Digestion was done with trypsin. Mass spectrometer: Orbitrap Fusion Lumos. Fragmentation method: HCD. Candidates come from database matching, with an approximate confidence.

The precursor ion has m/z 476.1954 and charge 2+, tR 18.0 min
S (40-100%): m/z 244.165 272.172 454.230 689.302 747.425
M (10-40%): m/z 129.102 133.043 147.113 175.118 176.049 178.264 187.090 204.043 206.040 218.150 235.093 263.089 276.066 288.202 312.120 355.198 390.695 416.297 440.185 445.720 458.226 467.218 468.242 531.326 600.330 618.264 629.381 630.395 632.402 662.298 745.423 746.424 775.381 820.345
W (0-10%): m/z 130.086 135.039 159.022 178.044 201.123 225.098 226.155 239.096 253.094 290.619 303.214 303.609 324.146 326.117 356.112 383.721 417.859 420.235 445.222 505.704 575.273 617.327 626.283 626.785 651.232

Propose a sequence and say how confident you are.
MMAAC(cam)DPR
Posterior probability: 0.98

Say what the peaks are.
[(133.043, "imm. C(cam)"), (175.118, "y1"), (235.093, "a2"), (263.089, "b2"), (272.172, "y2"), (618.264, "y5"), (689.302, "y6"), (820.345, "y7")]